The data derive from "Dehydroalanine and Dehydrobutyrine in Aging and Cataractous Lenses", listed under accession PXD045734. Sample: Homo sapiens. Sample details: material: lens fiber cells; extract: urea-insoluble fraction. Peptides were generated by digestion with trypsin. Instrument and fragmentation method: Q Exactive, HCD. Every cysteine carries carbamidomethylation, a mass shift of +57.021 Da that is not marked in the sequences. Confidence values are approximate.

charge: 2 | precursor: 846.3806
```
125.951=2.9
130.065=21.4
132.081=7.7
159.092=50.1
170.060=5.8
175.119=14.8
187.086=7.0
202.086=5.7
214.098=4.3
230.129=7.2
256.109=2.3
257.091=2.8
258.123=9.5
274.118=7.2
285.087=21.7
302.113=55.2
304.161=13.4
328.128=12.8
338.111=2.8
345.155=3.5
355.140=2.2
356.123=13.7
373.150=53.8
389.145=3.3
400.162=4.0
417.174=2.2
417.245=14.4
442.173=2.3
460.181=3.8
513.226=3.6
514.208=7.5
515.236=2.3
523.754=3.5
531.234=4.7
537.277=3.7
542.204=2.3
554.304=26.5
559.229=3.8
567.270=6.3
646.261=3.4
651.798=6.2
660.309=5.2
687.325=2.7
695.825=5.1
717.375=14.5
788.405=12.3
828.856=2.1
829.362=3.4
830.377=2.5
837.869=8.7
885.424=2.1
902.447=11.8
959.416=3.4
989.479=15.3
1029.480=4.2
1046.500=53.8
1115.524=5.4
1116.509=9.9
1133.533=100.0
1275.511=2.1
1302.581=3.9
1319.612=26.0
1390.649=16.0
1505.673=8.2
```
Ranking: {"WDAWSGSNAYHIER": "99%"}
Elemental formula: C76H102N22O23 | Calculated mass: 1690.7488 Da | Precursor mass error: -1.3 ppm | Explained intensity: 78% | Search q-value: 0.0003 | Neutral mass: 1690.747 Da | Residues whose order the peaks leave open: A9-Y10
Labelled peaks: immonium W = 159.092, y1 = 175.119, internal-AW-CO = 230.129, internal-AW = 258.123, a2 = 274.118, b2 = 302.113, y2 = 304.161, a3 = 345.155, b3-H2O = 355.140, b3 = 373.150, y3 = 417.245, internal-DAWS = 460.181, y9-NH3++ = 515.236, y9++ = 523.754, a4 = 531.234, y4-NH3 = 537.277, y4 = 554.304, b4 = 559.229, y10++ = 567.270, b5 = 646.261, y11-NH3++ = 651.798, y11++ = 660.309, y12++ = 695.825, y6 = 788.405, precursor-NH3++ = 837.869, y7-NH3 = 885.424, y7 = 902.447, y8 = 989.479, y9-NH3 = 1029.480, y9 = 1046.500, y10-H2O = 1115.524, y10-NH3 = 1116.509, y10 = 1133.533, b11 = 1275.511, y11-NH3 = 1302.581, y11 = 1319.612, y12 = 1390.649, y13 = 1505.673